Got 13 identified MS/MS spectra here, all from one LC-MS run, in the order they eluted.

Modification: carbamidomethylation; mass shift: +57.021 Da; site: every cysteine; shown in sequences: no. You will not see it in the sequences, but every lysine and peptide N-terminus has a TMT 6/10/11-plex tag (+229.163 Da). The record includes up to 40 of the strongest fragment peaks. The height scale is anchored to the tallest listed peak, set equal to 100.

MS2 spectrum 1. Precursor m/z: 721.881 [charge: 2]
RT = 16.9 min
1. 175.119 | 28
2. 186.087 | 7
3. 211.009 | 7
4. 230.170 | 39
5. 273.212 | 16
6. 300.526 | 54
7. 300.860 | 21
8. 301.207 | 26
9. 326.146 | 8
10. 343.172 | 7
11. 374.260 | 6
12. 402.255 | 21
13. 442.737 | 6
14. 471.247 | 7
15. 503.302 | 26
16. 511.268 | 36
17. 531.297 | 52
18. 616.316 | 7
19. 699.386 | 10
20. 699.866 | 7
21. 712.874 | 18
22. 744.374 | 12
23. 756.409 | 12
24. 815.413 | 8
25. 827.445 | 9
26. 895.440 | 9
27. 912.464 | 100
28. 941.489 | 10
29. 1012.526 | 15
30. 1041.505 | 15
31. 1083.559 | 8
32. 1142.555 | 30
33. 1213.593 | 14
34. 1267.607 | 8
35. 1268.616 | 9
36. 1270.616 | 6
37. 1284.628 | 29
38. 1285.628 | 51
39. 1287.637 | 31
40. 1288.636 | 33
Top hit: ATEPAGAGGAAGQR, almost certain
Modified residues: only the fixed ones
Elemental formula: C56[13C]4H100N19[15N]O21
Intensity explained: 60%
Backbone bonds with an ion: 11 of 13
Peak assignments: 912.464 (y11) | 531.297 (b3) | 230.170 (cleaved tag) | 1142.555 (y13) | 175.119 (y1) | 301.207 (b1) | 503.302 (a3) | 402.255 (b2) | 712.874 (precursor-H2O²⁺) | 273.212 (a1) | 1012.526 (b10) | 1041.505 (y12) | 756.409 (b6) | 744.374 (y9) | 699.386 (b5) | 941.489 (b9) | 827.445 (b7) | 895.440 (y11-NH3) | 815.413 (y10) | 1083.559 (b11) | 616.316 (y7) | 343.172 (y3-NH3) | 186.087 (int(GQ)) | 374.260 (a2)

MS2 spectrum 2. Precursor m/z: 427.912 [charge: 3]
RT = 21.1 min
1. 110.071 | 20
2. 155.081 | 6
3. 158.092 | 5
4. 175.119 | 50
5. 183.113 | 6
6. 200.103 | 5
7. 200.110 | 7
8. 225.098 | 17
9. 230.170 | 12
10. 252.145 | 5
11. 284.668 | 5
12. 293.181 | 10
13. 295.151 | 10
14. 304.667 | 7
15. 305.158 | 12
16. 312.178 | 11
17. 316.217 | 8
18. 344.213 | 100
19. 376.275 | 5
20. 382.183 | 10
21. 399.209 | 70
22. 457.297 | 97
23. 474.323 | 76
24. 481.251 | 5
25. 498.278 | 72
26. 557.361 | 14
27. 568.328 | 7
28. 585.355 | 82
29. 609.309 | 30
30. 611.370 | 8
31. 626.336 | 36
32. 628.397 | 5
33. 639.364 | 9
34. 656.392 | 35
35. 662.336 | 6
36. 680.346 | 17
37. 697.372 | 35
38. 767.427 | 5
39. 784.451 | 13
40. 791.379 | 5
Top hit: NLQAQVSHR, almost certain
Modified residues: only the fixed ones
Elemental formula: C51[13C]4H93N18[15N]O16
Intensity explained: 86%
Backbone bonds with an ion: 8 of 8
Peak assignments: 344.213 (b1) | 457.297 (b2) | 585.355 (b3) | 498.278 (y4) | 399.209 (y3) | 175.119 (y1) | 626.336 (y5) | 656.392 (b4) | 697.372 (y6) | 609.309 (y5-NH3) | 110.071 (imm(H)) | 680.346 (y6-NH3) | 225.098 (int(SH)) | 557.361 (a3) | 784.451 (b5) | 305.158 (y5-NH3²⁺) | 230.170 (cleaved tag) | 312.178 (y2) | 382.183 (y3-NH3) | 295.151 (y2-NH3) | 639.364 (b4-NH3) | 316.217 (a1) | 568.328 (b3-NH3) | 200.110 (y3²⁺) | 304.667 (y5-H2O²⁺) | 628.397 (a4) | 767.427 (b5-NH3) | 158.092 (y1-NH3) | 200.103 (int(QA)) | 481.251 (y4-NH3)

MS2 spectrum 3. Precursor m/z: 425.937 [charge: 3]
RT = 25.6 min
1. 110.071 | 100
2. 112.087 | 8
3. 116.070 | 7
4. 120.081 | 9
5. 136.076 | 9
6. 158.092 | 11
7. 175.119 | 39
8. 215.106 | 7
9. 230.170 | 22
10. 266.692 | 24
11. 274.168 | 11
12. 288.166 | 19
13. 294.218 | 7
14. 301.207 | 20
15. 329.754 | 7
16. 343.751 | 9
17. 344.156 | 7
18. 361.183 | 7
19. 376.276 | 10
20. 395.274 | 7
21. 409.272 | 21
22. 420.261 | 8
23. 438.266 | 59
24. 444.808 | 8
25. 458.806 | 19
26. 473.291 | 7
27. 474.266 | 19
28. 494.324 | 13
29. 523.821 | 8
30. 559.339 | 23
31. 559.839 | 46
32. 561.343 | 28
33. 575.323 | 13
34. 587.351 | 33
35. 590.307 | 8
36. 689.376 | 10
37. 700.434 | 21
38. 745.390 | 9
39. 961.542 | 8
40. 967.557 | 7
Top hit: KVMVANR, almost certain
Modified residues: only the fixed ones
Elemental formula: C50[13C]8H104N14[15N]2O13S
Intensity explained: 25%
Backbone bonds with an ion: 6 of 6
Peak assignments: 175.119 (y1) | 230.170 (cleaved tag) | 409.272 (b3²⁺) | 458.806 (b4²⁺) | 494.324 (b5²⁺) | 158.092 (y1-NH3) | 689.376 (y6) | 343.751 (b2²⁺) | 420.261 (precursor-NH3³⁺) | 112.087 (imm(R-NH3)) | 590.307 (y5) | 294.218 (b1²⁺)

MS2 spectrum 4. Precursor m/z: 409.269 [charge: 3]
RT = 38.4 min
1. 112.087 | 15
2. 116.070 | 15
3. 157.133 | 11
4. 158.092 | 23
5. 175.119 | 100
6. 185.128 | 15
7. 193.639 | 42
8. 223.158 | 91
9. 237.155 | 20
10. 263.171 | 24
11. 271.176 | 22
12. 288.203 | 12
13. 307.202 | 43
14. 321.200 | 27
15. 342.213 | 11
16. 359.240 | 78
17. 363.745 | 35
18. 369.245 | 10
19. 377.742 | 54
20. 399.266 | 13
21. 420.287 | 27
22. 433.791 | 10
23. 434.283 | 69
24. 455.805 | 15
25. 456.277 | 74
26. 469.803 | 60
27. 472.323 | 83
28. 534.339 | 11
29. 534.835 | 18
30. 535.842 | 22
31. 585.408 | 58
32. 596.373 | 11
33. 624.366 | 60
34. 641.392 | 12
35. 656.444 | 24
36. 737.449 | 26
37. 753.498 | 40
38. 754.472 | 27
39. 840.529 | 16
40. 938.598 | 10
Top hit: RSPALIALR, almost certain
Modified residues: only the fixed ones
Elemental formula: C52[13C]4H101N16[15N]O13
Intensity explained: 74%
Backbone bonds with an ion: 8 of 8
Peak assignments: 175.119 (y1) | 472.323 (y4) | 359.240 (y3) | 456.277 (b2-NH3) | 434.283 (b6²⁺) | 624.366 (b4-NH3) | 469.803 (b7²⁺) | 585.408 (y5) | 377.742 (b5²⁺) | 193.639 (b1²⁺) | 753.498 (y7) | 321.200 (b4²⁺) | 754.472 (b5) | 737.449 (b5-NH3) | 656.444 (y6) | 158.092 (y1-NH3) | 271.176 (y2-NH3) | 237.155 (b2²⁺) | 840.529 (y8) | 112.087 (imm(R-NH3)) | 185.128 (int(AL)) | 641.392 (b4) | 288.203 (y2) | 157.133 (int(AL-CO)) | 342.213 (y3-NH3) | 938.598 (b7)

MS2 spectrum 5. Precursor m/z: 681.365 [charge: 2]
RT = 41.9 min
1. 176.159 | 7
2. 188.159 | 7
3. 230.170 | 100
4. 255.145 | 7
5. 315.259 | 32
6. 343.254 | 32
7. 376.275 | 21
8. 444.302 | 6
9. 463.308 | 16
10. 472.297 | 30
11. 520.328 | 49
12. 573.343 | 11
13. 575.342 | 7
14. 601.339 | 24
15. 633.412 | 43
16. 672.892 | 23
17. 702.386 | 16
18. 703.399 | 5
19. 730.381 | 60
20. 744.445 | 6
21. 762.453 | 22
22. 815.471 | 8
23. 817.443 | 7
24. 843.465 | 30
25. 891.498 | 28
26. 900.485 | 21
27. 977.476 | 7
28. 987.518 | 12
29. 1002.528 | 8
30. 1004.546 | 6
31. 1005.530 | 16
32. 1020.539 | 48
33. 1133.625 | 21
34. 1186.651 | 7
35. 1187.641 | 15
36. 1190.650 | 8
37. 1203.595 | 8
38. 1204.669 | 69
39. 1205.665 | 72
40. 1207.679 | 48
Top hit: TMLQNCLPR, highly likely
Modified residues: only the fixed ones
Elemental formula: C54[13C]4H101N16[15N]O16S2
Intensity explained: 14%
Backbone bonds with an ion: 4 of 8
Peak assignments: 230.170 (cleaved tag) | 255.145 (y2-NH3) | 575.342 (b3) | 817.443 (b5) | 977.476 (b6) | 703.399 (b4)

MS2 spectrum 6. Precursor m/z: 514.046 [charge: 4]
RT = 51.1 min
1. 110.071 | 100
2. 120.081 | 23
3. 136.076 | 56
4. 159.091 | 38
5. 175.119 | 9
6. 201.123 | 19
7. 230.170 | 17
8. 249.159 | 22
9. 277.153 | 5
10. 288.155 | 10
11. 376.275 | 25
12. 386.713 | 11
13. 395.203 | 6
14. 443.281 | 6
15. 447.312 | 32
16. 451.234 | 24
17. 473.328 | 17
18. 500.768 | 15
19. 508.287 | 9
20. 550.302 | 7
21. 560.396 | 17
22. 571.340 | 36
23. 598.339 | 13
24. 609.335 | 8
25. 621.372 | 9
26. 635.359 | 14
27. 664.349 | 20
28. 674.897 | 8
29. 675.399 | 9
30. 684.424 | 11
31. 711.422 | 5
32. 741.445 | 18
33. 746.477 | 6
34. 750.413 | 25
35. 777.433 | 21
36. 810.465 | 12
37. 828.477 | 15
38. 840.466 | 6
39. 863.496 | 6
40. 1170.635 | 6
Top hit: LYEHEVVAHWIAK, almost certain
Modified residues: only the fixed ones
Elemental formula: C92[13C]8H151N21[15N]2O23
Intensity explained: 51%
Backbone bonds with an ion: 10 of 12
Peak assignments: 110.071 (imm(H)) | 136.076 (imm(Y)) | 159.091 (imm(W)) | 447.312 (y2) | 376.275 (y1) | 451.234 (b5²⁺) | 230.170 (cleaved tag) | 560.396 (y3) | 500.768 (b6²⁺) | 635.359 (b3) | 386.713 (b4²⁺) | 550.302 (b7²⁺) | 1170.635 (b8) | 746.477 (y4)

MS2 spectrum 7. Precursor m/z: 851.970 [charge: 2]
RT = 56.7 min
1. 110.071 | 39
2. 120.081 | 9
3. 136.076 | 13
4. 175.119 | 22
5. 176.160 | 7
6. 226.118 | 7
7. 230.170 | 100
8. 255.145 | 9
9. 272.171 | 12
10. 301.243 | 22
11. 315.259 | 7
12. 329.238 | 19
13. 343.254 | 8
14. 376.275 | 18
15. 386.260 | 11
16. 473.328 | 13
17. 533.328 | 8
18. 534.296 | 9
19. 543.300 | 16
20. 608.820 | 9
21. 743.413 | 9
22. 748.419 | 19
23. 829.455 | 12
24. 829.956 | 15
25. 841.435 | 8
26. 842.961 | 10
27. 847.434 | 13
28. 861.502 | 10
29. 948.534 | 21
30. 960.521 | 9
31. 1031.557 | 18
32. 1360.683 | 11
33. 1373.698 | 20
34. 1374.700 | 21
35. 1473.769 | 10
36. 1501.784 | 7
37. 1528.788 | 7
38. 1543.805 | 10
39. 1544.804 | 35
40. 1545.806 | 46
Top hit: LNSSSELAPITWR, highly likely
Modified residues: only the fixed ones
Elemental formula: C73[13C]4H124N19[15N]O23
Intensity explained: 31%
Backbone bonds with an ion: 5 of 12
Peak assignments: 230.170 (cleaved tag) | 175.119 (y1) | 1031.557 (b8) | 847.434 (b6) | 1360.683 (y12) | 842.961 (precursor-H2O²⁺) | 960.521 (b7) | 743.413 (y6) | 343.254 (b1) | 315.259 (a1)
Looks chimeric with: VGFTNISHMLTPR (2+), giving 272.171 (y2) | 386.260 (b2) | 533.328 (b3) | 748.419 (b5) | 841.435 (y7) | 861.502 (b6) | 948.534 (b7) | 1373.698 (y12)

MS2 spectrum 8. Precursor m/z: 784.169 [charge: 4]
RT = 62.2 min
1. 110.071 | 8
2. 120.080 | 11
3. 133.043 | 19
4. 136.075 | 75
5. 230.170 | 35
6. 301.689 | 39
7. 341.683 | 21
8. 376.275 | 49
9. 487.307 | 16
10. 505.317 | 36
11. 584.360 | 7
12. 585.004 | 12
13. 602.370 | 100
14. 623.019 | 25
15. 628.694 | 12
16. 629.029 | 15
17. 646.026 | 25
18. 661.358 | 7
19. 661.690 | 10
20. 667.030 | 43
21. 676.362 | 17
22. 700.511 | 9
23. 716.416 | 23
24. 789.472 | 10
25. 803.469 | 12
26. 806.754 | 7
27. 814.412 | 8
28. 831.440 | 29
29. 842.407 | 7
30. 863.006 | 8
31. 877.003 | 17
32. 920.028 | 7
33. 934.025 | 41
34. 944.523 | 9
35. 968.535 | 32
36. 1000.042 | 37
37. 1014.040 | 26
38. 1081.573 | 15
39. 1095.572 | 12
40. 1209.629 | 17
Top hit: IKPTRPFCFFNCYLDNPEK, almost certain
Modified residues: only the fixed ones
Elemental formula: C136[13C]12H224N31[15N]3O36S2
Intensity explained: 72%
Backbone bonds with an ion: 11 of 18
Peak assignments: 602.370 (y3) | 136.075 (imm(Y)) | 376.275 (y1) | 934.025 (b11²⁺) | 301.689 (y3²⁺) | 505.317 (y2) | 230.170 (cleaved tag) | 831.440 (y5) | 1014.040 (b12²⁺) | 623.019 (b11³⁺) | 716.416 (y4) | 133.043 (imm(C(cam))) | 877.003 (b10²⁺) | 676.362 (b12³⁺) | 1209.629 (b15²⁺) | 487.307 (y2-H2O) | 1095.572 (b13²⁺) | 803.469 (b9²⁺) | 585.004 (b10³⁺) | 120.080 (imm(F)) | 944.523 (y6) | 700.511 (b2) | 814.412 (y5-NH3) | 584.360 (y3-H2O) | 806.754 (b15³⁺)

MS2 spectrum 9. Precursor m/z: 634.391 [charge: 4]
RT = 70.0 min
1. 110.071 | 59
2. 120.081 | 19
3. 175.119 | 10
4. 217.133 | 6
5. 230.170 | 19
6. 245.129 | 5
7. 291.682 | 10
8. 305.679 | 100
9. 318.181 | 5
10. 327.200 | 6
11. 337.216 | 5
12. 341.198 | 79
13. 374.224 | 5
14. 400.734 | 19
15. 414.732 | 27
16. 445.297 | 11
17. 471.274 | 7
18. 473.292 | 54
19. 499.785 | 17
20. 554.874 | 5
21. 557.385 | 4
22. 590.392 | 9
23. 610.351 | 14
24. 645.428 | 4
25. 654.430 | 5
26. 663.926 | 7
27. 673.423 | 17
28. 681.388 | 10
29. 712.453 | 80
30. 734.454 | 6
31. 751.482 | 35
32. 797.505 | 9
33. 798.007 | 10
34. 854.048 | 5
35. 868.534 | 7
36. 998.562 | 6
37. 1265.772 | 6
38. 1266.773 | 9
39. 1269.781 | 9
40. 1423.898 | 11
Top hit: SGVHAFLGIPFAKPPVGLLR, almost certain
Modified residues: only the fixed ones
Elemental formula: C116[13C]8H198N28[15N]2O26
Intensity explained: 89%
Backbone bonds with an ion: 14 of 19
Peak assignments: 305.679 (b4²⁺) | 712.453 (y11²⁺) | 341.198 (b5²⁺) | 110.071 (imm(H)) | 473.292 (b3) | 751.482 (y7) | 414.732 (b6²⁺) | 120.081 (imm(F)) | 230.170 (cleaved tag) | 673.423 (int(PFAK)) | 499.785 (b8²⁺) | 610.351 (b4) | 1423.898 (y11) | 445.297 (a3) | 798.007 (y13²⁺ isotope) | 681.388 (b5) | 175.119 (y1) | 590.392 (y9²⁺) | 797.505 (y13²⁺) | 471.274 (b7²⁺) | 663.926 (y10²⁺) | 217.133 (int(PF-CO)) | 734.454 (y7-NH3) | 998.562 (b8) | 318.181 (int(FLG)) | 245.129 (int(PF)) | 374.224 (b2) | 654.430 (y6) | 854.048 (y14²⁺) | 554.874 (y8²⁺)

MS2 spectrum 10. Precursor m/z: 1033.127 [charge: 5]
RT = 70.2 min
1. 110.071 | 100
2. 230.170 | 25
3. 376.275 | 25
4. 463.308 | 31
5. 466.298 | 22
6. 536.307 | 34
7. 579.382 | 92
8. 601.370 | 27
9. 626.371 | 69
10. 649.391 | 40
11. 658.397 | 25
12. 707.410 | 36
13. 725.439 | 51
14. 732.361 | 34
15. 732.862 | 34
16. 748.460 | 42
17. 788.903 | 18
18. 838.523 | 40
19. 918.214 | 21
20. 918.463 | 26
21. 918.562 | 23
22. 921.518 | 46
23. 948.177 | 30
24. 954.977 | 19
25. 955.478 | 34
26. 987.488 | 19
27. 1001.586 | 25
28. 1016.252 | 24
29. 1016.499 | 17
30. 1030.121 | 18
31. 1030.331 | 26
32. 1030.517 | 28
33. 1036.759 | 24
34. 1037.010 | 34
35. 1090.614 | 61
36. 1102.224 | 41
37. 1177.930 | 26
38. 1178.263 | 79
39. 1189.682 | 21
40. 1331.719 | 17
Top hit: TLVDKWPDFNTVVIRPQEEDMTDDLDHYNNTYLVYSK, highly likely
Modified residues: only the fixed ones
Elemental formula: C224[13C]12H357N52[15N]3O72S
Intensity explained: 41%
Backbone bonds with an ion: 11 of 36
Peak assignments: 110.071 (imm(H)) | 1178.263 (b26³⁺ isotope) | 626.371 (y3) | 725.439 (y4) | 838.523 (y5) | 707.410 (b8²⁺) | 463.308 (y2) | 601.370 (b6²⁺) | 1177.930 (b26³⁺) | 1001.586 (y6) | 230.170 (cleaved tag) | 376.275 (y1) | 658.397 (b4) | 987.488 (y14²⁺)

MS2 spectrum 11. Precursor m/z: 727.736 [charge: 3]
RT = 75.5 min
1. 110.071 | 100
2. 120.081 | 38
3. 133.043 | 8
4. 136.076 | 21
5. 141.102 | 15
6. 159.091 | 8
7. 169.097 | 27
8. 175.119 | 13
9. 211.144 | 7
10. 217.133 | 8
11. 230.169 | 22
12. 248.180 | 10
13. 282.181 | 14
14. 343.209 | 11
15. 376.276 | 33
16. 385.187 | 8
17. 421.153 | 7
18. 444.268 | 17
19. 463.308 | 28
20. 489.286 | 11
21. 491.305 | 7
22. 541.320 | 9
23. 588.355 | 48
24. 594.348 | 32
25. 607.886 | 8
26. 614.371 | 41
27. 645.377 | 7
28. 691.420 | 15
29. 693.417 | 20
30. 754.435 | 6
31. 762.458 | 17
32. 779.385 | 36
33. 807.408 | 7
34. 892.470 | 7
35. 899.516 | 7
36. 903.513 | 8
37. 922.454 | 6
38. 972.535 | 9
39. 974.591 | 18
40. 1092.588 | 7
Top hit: SATVPFASVSLIPYCLAR, highly likely
Modified residues: only the fixed ones
Elemental formula: C97[13C]4H162N23[15N]O27S
Intensity explained: 33%
Backbone bonds with an ion: 7 of 17
Peak assignments: 588.355 (b4) | 120.081 (imm(F)) | 779.385 (y6) | 230.169 (cleaved tag) | 136.076 (imm(Y)) | 175.119 (y1) | 489.286 (b3) | 972.535 (b8-H2O) | 133.043 (imm(C(cam))) | 903.513 (b7) | 892.470 (y7) | 421.153 (int(PYC)) | 1092.588 (y9)

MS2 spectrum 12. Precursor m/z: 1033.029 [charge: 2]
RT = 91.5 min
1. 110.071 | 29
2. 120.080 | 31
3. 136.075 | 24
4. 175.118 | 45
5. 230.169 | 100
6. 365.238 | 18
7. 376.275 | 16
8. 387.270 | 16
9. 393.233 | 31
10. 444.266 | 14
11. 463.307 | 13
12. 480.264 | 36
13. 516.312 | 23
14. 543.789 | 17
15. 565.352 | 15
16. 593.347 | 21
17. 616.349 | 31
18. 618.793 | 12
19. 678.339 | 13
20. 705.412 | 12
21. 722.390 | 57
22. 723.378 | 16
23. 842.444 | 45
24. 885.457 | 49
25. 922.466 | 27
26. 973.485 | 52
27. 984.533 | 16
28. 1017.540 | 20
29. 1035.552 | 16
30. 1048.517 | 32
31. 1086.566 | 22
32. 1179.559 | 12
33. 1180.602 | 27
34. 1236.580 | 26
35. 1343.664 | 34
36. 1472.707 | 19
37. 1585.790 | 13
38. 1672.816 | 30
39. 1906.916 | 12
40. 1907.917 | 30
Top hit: YSLEYYMGLAEELVR, almost certain
Modified residues: only the fixed ones
Elemental formula: C92[13C]4H146N19[15N]O28S
Intensity explained: 61%
Backbone bonds with an ion: 11 of 14
Peak assignments: 230.169 (cleaved tag) | 722.390 (b4) | 885.457 (b5) | 175.118 (y1) | 480.264 (b2) | 1343.664 (y11) | 1048.517 (b6) | 393.233 (b1) | 1672.816 (y14) | 1180.602 (y10) | 1236.580 (b8) | 136.075 (imm(Y)) | 516.312 (y4) | 593.347 (b3) | 1017.540 (y9) | 1472.707 (y12) | 365.238 (a1) | 387.270 (y3) | 565.352 (a3) | 1585.790 (y13) | 1179.559 (b7)

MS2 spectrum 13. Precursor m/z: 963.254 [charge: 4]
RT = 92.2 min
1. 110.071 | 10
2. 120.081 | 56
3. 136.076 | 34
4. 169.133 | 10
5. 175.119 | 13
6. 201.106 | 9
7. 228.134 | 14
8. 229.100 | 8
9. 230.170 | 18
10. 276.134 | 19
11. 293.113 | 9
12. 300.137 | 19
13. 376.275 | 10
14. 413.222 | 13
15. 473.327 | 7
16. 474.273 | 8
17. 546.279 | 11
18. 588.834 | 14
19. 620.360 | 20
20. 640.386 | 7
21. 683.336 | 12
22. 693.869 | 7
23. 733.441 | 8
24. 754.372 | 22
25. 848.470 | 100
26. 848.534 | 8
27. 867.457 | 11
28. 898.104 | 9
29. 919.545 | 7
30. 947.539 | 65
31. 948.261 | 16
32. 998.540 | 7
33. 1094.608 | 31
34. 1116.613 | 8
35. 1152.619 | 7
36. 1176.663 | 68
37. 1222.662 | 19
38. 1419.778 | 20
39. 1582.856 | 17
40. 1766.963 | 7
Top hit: LYNLDVFQYELNNPMALYGSVPVLLAHSFHR, almost certain
Modified residues: only the fixed ones
Elemental formula: C177[13C]4H270N43[15N]O47S
Intensity explained: 87%
Backbone bonds with an ion: 15 of 30
Peak assignments: 848.470 (b5) | 1176.663 (y10) | 947.539 (b6) | 120.081 (imm(F)) | 136.076 (imm(Y)) | 1094.608 (b7) | 754.372 (y6) | 620.360 (b3) | 1419.778 (y13) | 1222.662 (b8) | 300.137 (int(PMA)) | 276.134 (int(FQ)) | 230.170 (cleaved tag) | 1582.856 (y14) | 588.834 (y10²⁺) | 228.134 (int(NL)) | 413.222 (int(PMAL)) | 175.119 (y1) | 683.336 (y5) | 867.457 (y7) | 546.279 (y4) | 110.071 (imm(H)) | 293.113 (int(YE)) | 201.106 (int(PM-CO)) | 733.441 (b4) | 229.100 (int(PM)) | 1766.963 (y16) | 919.545 (a6)

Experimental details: The biological material was derived from Mus musculus. Conditions of this sample: strain: C57BL/6N; sex: male and female mixed in TMT set. The protease used was trypsin. Instrument = Orbitrap Exploris 240; fragmentation = HCD.